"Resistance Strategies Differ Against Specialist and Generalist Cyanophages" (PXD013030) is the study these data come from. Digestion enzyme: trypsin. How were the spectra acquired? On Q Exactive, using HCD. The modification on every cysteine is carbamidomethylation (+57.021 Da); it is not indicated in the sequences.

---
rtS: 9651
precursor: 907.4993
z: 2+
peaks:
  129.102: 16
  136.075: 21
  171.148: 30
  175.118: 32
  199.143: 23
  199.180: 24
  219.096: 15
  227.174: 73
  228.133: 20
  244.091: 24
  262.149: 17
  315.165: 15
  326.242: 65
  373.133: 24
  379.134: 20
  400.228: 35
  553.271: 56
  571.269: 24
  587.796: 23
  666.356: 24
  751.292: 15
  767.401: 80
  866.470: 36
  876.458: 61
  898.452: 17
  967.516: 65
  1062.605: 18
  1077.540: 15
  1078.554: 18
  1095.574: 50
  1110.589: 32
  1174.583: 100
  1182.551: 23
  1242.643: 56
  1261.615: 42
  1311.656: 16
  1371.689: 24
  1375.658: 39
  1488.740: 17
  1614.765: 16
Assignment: LLVLNSPSNPTGM[Oxidation]VLSR
Assignment confidence: high, 90%
Modifications: oxidation on M13
Monoisotopic mass: 1812.9768 Da
Mass error: +4.0 ppm
Cleavages seen: 9 of 16
Precursor neutral mass: 1812.984 Da
Order taken from the database: S8-N9, P10-L15
Peak labels:
y(1)	175.12
a(2)	199.18
b(2)	227.17
y(2)	262.15
internal-LNS	315.17
b(3)	326.24
y(11)++	587.80
y(8)	876.46
y(10)	1077.54
y(11)-CH4SO	1110.59
y(11)	1174.58
y(12)	1261.62
y(13)-CH4SO	1311.66
y(13)	1375.66
y(14)	1488.74